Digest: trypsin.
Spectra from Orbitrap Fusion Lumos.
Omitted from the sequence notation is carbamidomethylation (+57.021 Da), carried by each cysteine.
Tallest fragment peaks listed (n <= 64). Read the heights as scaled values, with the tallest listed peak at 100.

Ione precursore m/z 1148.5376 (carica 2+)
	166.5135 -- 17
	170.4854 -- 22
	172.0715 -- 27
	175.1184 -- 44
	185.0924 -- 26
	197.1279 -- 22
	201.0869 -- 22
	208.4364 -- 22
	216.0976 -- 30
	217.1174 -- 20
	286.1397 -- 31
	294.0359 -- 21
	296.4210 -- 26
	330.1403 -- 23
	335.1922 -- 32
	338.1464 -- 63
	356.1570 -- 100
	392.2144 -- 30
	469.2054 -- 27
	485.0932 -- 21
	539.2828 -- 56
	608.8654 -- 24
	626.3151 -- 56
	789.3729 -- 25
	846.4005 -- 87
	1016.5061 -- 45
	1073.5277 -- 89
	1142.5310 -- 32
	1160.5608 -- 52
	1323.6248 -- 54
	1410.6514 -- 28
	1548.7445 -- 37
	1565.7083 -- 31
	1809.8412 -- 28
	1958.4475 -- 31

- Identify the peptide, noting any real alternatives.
  NGTTIGDLNSYSGGLGYSFGSTK (prob. 0.99)

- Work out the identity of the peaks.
  b2	172.0715
internal IGD	286.1397
y3	335.1922
b4-H2O	356.1570
y4	392.2144
y5	539.2828
y6	626.3151
y7	789.3729
y8	846.4005
y10	1016.5061
y11	1073.5277
y12	1160.5608
y13	1323.6248
y14	1410.6514
y18	1809.8412

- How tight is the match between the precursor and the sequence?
  Taking 1148.5400 as the calculated m/z, the error equals -2.1 ppm.

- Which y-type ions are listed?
  y3, y4, y5, y6, y7, y8, y10, y11, y12, y13, y14 and y18.

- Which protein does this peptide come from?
  Membrane protein involved in aromatic hydrocarbon degradation (Fjoh_4941, A5FA29), residues 437 to 459.